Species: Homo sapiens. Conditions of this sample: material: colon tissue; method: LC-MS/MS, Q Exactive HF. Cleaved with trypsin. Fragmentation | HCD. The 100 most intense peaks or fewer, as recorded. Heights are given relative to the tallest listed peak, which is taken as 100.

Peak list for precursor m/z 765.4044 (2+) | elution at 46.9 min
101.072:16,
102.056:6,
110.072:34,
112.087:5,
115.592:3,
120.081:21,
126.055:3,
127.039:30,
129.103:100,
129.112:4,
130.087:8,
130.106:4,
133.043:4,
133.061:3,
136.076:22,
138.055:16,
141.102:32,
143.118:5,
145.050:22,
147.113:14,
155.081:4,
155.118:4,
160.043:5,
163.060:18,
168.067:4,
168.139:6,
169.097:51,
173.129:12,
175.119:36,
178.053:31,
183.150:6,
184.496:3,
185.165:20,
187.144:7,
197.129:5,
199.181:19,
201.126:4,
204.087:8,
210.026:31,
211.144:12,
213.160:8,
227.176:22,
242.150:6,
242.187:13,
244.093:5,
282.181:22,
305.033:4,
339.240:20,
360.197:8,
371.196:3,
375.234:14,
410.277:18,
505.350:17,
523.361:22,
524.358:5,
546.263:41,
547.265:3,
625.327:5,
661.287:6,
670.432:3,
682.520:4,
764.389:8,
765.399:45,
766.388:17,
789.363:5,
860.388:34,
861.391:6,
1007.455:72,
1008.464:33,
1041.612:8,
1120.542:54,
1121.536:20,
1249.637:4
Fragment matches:
immonium Q	101.072
immonium E	102.056
immonium R-NH3	112.087
immonium F	120.081
immonium R	129.112
a2+	141.102
b2+	169.097
y1+	175.119
PL-CO internal	183.150
PL internal	211.144
LK internal	242.187
QD internal	244.093
b3+	282.181
PLK internal	339.240
y3+	360.197
b4+	410.277
b5-H2O+	505.350
b5+	523.361
y5+	546.263
y5+ isotope	547.265
y6+	661.287
b6+	670.432
y8+	860.388
y8+ isotope	861.391
y9+	1007.455
y9+ isotope	1008.464
y10+	1120.542
Best hit: APLKIFAQDGEGQR - secure
Monoisotopic mass: 1528.7998 Da
Intensity explained: 47%
Bond coverage: 9 of 13
Taxon: Homo sapiens
Neutral mass: 1528.794 Da
Residues whose order the peaks leave open: A1-P2, A7-Q8, G10-E11, G12-Q13